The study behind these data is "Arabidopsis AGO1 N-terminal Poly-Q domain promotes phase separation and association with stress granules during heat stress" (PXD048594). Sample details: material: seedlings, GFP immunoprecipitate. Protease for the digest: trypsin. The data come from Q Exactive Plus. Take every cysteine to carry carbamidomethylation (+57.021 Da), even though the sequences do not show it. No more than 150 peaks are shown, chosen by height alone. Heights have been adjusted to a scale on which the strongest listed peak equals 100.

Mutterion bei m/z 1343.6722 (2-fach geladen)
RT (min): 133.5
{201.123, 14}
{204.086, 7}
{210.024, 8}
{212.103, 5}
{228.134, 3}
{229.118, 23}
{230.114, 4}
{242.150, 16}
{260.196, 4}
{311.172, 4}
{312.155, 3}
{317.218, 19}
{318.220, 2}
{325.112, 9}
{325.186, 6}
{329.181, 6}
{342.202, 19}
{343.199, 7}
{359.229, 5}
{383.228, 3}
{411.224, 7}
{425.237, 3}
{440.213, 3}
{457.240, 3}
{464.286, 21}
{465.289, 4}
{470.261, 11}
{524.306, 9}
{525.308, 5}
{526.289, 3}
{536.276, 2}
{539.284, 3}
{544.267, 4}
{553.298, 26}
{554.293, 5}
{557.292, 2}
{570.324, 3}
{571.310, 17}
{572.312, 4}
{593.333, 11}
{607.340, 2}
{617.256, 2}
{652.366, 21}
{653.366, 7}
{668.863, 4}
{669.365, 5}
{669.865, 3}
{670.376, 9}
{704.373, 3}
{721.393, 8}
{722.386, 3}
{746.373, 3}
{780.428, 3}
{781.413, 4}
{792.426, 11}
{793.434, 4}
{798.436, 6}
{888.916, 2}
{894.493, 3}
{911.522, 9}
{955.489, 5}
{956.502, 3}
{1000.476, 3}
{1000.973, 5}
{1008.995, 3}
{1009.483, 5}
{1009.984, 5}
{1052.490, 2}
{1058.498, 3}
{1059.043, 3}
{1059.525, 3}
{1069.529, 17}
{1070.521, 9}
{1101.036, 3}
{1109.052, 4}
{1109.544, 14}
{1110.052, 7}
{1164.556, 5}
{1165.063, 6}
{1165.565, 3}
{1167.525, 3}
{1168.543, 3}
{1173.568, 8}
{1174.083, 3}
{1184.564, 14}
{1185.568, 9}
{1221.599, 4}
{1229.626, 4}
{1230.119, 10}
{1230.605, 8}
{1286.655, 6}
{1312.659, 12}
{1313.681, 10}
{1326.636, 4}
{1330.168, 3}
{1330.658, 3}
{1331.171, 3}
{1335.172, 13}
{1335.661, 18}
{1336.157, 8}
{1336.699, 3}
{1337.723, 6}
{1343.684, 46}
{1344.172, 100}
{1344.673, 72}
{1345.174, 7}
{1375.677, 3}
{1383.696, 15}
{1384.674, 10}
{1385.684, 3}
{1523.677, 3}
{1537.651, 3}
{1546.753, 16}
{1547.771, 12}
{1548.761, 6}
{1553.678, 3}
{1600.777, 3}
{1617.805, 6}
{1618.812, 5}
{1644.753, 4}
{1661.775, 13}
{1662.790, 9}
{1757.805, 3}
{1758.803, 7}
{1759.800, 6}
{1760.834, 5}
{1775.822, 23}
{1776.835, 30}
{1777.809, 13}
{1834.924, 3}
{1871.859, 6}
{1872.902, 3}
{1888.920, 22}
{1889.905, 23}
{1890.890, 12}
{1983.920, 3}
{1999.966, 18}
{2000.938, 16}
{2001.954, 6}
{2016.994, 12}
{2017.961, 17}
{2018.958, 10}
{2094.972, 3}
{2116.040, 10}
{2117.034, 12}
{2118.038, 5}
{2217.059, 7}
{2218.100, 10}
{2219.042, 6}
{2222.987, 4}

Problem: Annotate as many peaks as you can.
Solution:
260.196 → y_2
317.218 → y_3
464.286 → y_4
593.333 → y_5
721.393 → y_6
792.426 → y_7
955.489 → y_8
1069.529 → y_9
1184.564 → y_10
1312.659 → y_11
1383.696 → y_12
1546.753 → y_13
1661.775 → y_14
1775.822 → y_15
1888.920 → y_16
2016.994 → y_17
1008.995 → y_17++
2116.040 → y_18
2217.059 → y_19
1109.052 → y_19++
1229.626 → y_21++
229.118 → b_2
342.202 → b_3
470.261 → b_4
571.310 → b_5
670.376 → b_6
798.436 → b_7
911.522 → b_8
1617.805 → b_14
704.373 → y_6-NH3
1052.490 → y_9-NH3
1167.525 → y_10-NH3
1644.753 → y_14-NH3
1757.805 → y_15-H2O
1758.803 → y_15-NH3
1871.859 → y_16-NH3
1999.966 → y_17-NH3
1000.476 → y_17-NH3++
1164.556 → y_20-NH3++
553.298 → b_5-H2O
554.293 → b_5-NH3
652.366 → b_6-H2O
780.428 → b_7-H2O
781.413 → b_7-NH3
894.493 → b_8-NH3
1600.777 → b_14-NH3
201.123 → a_2
1335.172 → precursor-NH3++
212.103 → internal QT-H2O
228.134 → internal VQ
230.114 → internal QT
242.150 → internal LQ
311.172 → internal QTV-H2O
325.186 → internal LQT-H2O
329.181 → internal QTV
343.199 → internal LQT
457.240 → internal QTVQ
318.220 → y_3 isotope
465.289 → y_4 isotope
572.312 → b_5 isotope
653.366 → b_6-H2O isotope
793.434 → y_7 isotope
1000.973 → y_17-NH3++ isotope
1165.063 → y_20-NH3++ isotope
1165.565 → y_20-NH3++ 2nd isotope
1185.568 → y_10 isotope
1230.119 → y_21++ isotope
1618.812 → b_14 isotope
1662.790 → y_14 isotope
1759.800 → y_15-NH3 isotope
1776.835 → y_15 isotope
2117.034 → y_18 isotope
2118.038 → y_18 2nd isotope

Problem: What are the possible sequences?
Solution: DILQTVQLNDYAKDNYAQEFGIK
Reliability: 0.99
Next best: none in contention

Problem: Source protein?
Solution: Protein argonaute 1 (AGO1, O04379), residues 531 to 553; number of other genes with the same peptide: 2.

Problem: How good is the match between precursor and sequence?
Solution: The deviation from the calculated m/z of 1343.6716 is +0.5 ppm.

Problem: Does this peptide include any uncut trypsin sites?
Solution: 1, located after K13.

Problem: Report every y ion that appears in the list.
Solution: y2, y3, y4, y5, y6, y7, y8, y9, y10, y11, y12, y13, y14, y15, y16, y17, y18, y19 and y21.